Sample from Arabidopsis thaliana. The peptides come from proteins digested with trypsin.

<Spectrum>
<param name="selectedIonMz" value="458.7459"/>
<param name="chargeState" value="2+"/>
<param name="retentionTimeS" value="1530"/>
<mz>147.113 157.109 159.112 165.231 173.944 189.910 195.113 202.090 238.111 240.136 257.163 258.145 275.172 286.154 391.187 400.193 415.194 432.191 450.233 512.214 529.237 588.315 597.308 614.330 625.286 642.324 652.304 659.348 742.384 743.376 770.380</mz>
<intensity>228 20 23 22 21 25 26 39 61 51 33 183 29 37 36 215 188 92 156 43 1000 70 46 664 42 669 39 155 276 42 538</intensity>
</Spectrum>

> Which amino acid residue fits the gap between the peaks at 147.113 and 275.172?
The spacing comes out at 128.059. That corresponds to glutamine (Q), residue mass 128.059.

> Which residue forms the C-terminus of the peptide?
Lysine, symbol K.

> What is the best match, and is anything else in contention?
REENLQK - 0.98

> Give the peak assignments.
147.113 y1 +K; 275.172 y2 +Q; 286.154 b2 +RE; 415.194 b3 +E; 529.237 b4 +N; 642.324 b5 +L; 770.380 b6 +Q; 257.163 y2-H2O; 258.145 y2-NH3; 512.214 b4-NH3; 614.330 a5; 742.384 a6; 450.233 precursor-NH3++

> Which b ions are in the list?
b2, b3, b4, b5 and b6.

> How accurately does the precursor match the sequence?
Using the theoretical m/z of 458.7460, one obtains an error of -0.2 ppm.